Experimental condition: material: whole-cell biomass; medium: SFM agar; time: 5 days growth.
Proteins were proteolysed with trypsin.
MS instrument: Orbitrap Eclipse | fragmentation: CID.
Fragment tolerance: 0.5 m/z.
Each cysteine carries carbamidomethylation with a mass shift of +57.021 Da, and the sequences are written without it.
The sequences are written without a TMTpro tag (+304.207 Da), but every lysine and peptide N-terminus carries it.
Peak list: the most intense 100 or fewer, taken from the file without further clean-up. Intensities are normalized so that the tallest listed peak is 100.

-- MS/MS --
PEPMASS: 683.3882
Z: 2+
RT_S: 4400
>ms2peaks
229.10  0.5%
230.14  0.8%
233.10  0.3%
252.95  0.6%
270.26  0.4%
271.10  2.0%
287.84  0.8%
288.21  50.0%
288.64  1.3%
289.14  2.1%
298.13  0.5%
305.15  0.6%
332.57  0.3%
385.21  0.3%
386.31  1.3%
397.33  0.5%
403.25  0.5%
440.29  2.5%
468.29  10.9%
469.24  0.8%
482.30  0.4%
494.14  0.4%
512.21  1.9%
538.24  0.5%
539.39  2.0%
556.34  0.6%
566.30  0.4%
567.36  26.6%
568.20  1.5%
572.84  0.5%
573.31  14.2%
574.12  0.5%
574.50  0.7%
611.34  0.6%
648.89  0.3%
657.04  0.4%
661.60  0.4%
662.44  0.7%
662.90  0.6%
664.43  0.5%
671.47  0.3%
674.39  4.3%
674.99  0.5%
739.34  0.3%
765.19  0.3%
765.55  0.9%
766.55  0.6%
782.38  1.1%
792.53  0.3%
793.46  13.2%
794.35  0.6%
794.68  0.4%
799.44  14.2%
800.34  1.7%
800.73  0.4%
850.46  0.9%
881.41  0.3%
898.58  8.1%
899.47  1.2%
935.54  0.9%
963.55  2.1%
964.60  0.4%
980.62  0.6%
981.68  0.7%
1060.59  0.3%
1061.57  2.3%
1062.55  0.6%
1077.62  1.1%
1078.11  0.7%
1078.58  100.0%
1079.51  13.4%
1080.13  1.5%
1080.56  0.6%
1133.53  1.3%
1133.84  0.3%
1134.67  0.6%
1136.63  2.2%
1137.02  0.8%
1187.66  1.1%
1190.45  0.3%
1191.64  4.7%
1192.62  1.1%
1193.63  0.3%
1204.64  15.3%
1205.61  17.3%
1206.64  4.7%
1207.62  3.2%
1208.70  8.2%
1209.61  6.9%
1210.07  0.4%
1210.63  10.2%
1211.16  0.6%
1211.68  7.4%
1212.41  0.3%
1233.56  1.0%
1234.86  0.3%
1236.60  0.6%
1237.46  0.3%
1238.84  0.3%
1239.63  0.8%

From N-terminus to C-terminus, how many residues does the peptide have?
A total of 9 residues.

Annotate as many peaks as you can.
271.10 = y2-17 | 288.21 = y2 | 440.29 = a1 | 468.29 = b1 | 469.24 = b1 isotope | 539.39 = a2 | 567.36 = b2 | 568.20 = b2 isotope | 573.31 = y5 | 574.12 = y5 isotope | 674.39 = p-18^2+ | 793.46 = b4 | 794.35 = b4 isotope | 799.44 = y7 | 800.34 = y7 isotope | 898.58 = y8 | 899.47 = y8 isotope | 963.55 = b6 | 964.60 = b6 isotope | 1061.57 = b7-17 | 1062.55 = b7-17 isotope | 1078.58 = b7 | 1079.51 = b7 isotope | 1191.64 = b8 | 1192.62 = b8 isotope

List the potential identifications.
YVPEGLDLR [very strong, 99%]

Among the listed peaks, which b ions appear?
b1, b2, b4, b6, b7 and b8.

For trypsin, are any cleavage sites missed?
None present.

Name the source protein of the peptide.
Phytase-like domain-containing protein (KY5_0552, A0A291Q1F8), residues 221 to 229.